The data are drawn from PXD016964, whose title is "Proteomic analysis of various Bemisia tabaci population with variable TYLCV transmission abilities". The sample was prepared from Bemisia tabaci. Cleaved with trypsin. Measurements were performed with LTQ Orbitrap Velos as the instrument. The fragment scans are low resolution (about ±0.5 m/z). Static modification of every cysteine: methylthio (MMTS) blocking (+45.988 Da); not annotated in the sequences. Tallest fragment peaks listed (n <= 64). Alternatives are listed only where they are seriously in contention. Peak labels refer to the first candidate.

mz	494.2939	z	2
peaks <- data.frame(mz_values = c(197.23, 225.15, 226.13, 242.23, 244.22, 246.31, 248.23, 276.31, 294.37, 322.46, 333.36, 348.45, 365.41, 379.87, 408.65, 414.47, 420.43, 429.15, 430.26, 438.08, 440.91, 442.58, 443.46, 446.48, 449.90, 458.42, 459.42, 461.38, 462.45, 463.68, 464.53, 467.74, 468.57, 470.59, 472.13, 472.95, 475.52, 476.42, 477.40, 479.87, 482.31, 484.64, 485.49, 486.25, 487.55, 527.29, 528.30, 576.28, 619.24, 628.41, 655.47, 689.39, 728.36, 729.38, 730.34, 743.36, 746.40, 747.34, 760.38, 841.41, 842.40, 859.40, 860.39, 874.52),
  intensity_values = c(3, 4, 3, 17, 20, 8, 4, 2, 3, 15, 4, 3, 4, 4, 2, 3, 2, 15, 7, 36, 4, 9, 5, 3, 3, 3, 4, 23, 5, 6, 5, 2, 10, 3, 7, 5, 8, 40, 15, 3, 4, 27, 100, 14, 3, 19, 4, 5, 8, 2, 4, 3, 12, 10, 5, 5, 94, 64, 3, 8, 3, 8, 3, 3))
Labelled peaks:
- b2-NH3, 225.15
- b2, 242.23
- y8++, 438.08
- y4, 461.38
- y4 isotope, 462.45
- prec-H2O++, 485.49
- b5, 527.29
- b5 isotope, 528.30
- y5, 576.28
- b6, 655.47
- y6, 689.39
- y7-H2O, 728.36
- y7, 746.40
- b8, 841.41
- b8 isotope, 842.40
- y8, 874.52
Likeliest peptide: IKGLDKGEK
Confidence in the match: 0.99
Close rivals: none close
Modifications: none | Molecular formula: C43H78N12O14 | Calculated mass: 986.5760 Da | Share of listed intensity explained: 46% | Bond coverage: 7 of 8 | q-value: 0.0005 | Observed mass: 986.573 Da | Order not fixed by the main ion series: G7-E8